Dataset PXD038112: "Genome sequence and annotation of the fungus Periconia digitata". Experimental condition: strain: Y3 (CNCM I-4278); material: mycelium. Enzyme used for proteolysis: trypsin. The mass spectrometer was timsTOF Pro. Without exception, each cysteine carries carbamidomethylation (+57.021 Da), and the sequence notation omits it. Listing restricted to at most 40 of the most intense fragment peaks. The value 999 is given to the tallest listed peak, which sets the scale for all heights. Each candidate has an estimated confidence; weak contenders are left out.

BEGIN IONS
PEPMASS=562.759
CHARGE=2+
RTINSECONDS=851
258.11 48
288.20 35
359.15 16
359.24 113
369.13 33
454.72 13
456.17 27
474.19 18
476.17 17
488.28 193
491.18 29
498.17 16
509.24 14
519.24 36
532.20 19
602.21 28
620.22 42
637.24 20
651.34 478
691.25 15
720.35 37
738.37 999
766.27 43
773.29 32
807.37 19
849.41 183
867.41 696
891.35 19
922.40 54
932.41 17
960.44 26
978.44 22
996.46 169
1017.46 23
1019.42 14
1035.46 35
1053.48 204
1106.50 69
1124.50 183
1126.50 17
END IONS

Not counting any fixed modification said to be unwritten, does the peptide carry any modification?
Nope.

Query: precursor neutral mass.
That works out to 1123.503 Da: (m/z − 1.00728) × 2.

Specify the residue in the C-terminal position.
R (arginine).

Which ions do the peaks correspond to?
m/z 258.11: b3+
m/z 288.20: y2+
m/z 359.24: y3+
m/z 369.13: b4-H2O+
m/z 456.17: b5-H2O+
m/z 474.19: b5+
m/z 488.28: y4+
m/z 637.24: b6+
m/z 651.34: y5+
m/z 720.35: y6-H2O+
m/z 738.37: y6+
m/z 766.27: b7+
m/z 849.41: y7-H2O+
m/z 867.41: y7+
m/z 932.41: b9-H2O+
m/z 978.44: y8-H2O+
m/z 996.46: y8+
m/z 1035.46: y9-H2O+
m/z 1053.48: y9+

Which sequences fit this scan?
AGEESYEALR 99%